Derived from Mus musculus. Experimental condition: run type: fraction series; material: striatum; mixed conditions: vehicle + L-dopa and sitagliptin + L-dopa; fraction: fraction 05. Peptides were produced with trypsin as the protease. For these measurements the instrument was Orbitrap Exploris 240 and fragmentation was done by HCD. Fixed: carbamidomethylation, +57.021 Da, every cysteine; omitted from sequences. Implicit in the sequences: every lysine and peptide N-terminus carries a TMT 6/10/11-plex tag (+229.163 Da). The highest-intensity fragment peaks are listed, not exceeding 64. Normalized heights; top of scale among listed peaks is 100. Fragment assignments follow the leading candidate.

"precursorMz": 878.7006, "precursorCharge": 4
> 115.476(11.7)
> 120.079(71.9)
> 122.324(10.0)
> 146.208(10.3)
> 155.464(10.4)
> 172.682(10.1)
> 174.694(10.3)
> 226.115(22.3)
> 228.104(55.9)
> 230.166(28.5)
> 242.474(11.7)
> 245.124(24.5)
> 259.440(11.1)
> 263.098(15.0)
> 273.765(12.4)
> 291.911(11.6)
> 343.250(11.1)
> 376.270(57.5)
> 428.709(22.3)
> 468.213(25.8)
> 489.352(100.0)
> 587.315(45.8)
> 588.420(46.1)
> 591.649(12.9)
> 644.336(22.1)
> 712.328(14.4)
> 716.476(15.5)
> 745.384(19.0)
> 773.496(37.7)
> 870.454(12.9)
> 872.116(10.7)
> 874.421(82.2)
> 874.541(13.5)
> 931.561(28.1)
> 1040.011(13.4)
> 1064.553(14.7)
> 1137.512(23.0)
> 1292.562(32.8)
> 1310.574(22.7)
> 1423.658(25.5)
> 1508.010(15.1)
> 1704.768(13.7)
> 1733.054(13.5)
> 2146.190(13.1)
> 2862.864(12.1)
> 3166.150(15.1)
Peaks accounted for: y1 +K at 376.270; y2 +I at 489.352; y3 +V at 588.420; y4 +Q at 716.476; y5 +G at 773.496; y6 +T at 874.541; y7 +G at 931.561; b1 +L at 343.250; b3 +ED at 587.315; b4 +G at 644.336; b5 +T at 745.384; b6 +E at 874.421; b10 at 1310.574; b11 +L at 1423.658; b10-H2O at 1292.562; internal-PQ at 226.115; internal-PF at 245.124; internal-FD at 263.098; internal-PQNQ at 468.213; internal-PQNQPF at 712.328; Imm-F at 120.079; whole tag at 230.166
Ranked matches:
1) LEDGTEFDSSLPQNQPFVFSLGTGQVIK (confidence 99%)
Modifications: only the fixed ones | Chemical formula: C153[13C]8H249N35[15N]2O50 | Monoisotopic mass: 3510.8288 Da | Matched intensity: 68% | Bonds covered: 14 of 27 | Protein match: Peptidyl-prolyl cis-trans isomerase FKBP2 (Fkbp2, P45878) | Measured neutral mass: 3510.773 Da | Residues whose order the peaks leave open: E2-D3, F7-S10, P12-L21